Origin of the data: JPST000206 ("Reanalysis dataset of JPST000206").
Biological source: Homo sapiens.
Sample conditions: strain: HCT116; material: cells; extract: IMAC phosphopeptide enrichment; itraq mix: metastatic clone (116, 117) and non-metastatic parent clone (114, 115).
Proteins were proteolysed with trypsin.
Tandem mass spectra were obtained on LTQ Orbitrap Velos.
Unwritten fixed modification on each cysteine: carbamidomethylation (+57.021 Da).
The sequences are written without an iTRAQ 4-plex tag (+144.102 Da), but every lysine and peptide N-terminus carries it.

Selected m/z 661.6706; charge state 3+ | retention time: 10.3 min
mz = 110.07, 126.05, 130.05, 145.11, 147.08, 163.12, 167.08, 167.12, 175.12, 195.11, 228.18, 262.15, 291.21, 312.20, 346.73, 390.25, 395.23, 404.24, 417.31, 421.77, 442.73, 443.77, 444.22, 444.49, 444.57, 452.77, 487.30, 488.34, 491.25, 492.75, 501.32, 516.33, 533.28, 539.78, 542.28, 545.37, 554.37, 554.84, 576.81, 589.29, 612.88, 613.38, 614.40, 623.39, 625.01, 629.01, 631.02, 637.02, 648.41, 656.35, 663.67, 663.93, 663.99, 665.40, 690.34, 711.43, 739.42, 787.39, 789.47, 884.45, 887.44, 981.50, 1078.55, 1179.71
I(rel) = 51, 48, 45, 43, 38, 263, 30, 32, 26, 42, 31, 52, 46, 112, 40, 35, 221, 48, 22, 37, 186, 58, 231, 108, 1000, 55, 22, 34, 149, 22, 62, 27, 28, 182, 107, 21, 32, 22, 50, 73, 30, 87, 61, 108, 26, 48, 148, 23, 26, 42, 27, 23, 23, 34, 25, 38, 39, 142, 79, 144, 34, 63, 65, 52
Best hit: KHS[+79.9663]PSPPPPTPTESR (very strong)
Modified residues: phosphorylation on S3 | Chemical formula: C78[13C]6H136N23[15N]2O28P | Monoisotopic mass: 1981.9866 Da | Precursor mass error: +1.7 ppm | Intensity explained: 37% | Cleavages seen: 10 of 14 | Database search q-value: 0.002 | Protein: SWI/SNF complex subunit SMARCC1 (SMARCC1, Q92922) | Taxon: Homo sapiens | Observed mass: 1981.990 Da
Ions assigned: 110.07 H immonium; 145.11 intact tag; 175.12 y1; 262.15 y2; 312.20 b3-98^2+; 404.24 b5-98^2+; 417.31 b1; 442.73 y8^2+; 444.22 b5-18^2+; 452.77 b6-98^2+; 491.25 y9^2+; 492.75 b6-18^2+; 539.78 y10^2+; 554.37 b2; 589.29 y5; 623.39 b3-98; 629.01 p-98^3+; 690.34 y6; 787.39 y7; 884.45 y8; 887.44 b5-18; 981.50 y9; 1078.55 y10